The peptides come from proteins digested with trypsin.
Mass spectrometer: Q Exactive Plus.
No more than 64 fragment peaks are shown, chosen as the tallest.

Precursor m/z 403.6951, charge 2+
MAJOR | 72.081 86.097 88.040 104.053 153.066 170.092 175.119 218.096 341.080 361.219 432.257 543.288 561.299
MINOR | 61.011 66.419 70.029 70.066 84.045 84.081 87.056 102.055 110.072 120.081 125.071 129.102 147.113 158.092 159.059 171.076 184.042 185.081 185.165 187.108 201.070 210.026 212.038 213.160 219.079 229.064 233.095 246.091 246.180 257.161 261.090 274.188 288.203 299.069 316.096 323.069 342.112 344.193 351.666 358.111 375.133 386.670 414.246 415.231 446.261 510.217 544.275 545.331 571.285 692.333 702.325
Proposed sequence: NMEASVR, probability 99%
Theoretical neutral mass: 805.3752 Da; Mass error: +0.5 ppm; Matched intensity: 54%; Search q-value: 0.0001
Matched peaks: 72.081 V immonium | 84.045 E-H2O immonium | 87.056 a1 | 102.055 E immonium | 104.053 M immonium | 158.092 y1-NH3 | 175.119 y1 | 187.108 int(SV) | 218.096 a2 | 229.064 b2-NH3 | 233.095 int(ME-CO) | 246.091 b2 | 257.161 y2-NH3 | 261.090 int(ME) | 274.188 y2 | 344.193 y3-NH3 | 361.219 y3 | 375.133 b3 | 414.246 y4-H2O | 415.231 y4-NH3 | 432.257 y4 | 543.288 y5-H2O | 544.275 y5-NH3 | 561.299 y5 | 692.333 y6